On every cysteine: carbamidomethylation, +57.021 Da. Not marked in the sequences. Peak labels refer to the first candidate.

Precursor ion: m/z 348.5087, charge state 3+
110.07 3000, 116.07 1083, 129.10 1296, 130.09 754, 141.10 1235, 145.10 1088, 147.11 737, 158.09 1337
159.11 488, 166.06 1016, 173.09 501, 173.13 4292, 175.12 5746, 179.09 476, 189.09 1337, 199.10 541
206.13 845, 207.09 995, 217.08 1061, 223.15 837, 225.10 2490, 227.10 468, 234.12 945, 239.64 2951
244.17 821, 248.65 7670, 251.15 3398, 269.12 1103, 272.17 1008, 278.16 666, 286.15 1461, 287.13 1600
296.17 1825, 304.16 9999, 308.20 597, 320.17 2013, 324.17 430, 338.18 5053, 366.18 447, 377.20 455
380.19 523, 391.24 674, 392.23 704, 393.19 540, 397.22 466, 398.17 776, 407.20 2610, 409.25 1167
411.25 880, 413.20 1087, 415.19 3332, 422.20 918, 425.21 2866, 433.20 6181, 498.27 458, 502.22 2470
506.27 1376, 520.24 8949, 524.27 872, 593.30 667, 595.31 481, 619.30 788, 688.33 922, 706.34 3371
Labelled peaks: Imm-H 110.07 | y(1)-NH3 158.09 | a(2) 173.13 | y(1) 175.12 | int(SE-CO) 189.09 | int(HS-H2O) 207.09 | int(SE) 217.08 | int(LH-CO) 223.15 | int(HS) 225.10 | int(LH) 251.15 | y(2)-H2O 286.15 | y(2)-NH3 287.13 | y(2) 304.16 | b(3)-H2O 320.17 | int(HSV) 324.17 | b(3) 338.18 | a(4) 397.22 | b(4)-H2O 407.20 | y(7)-H2O²⁺ 413.20 | y(3)-H2O 415.19 | y(7)²⁺ 422.20 | b(4) 425.21 | y(3) 433.20 | y(4)-H2O 502.22 | b(5)-H2O 506.27 | y(4) 520.24 | b(6)-H2O 593.30 | y(5) 619.30 | y(6)-H2O 688.33 | y(6) 706.34
Sequence: SLHSVSEER
Probability correct: 0.99
Molecular formula: C42H70N14O17 | Error: -0.1 ppm | Bond coverage: 7 of 8 | From protein: Protein ELYS (AHCTF1, Q8WYP5) | Species: Homo sapiens | Observed mass: 1042.504 Da

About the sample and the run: This sample is of Homo sapiens origin. Sample details: clinical group: histologically normal; time: adult; material: B cells; extract: basic reversed-phase peptide fractionation; method: basic reversed-phase fractionation, LTQ Orbitrap Elite; fraction: 14. Cleaved with trypsin. Fragmentation was done with HCD.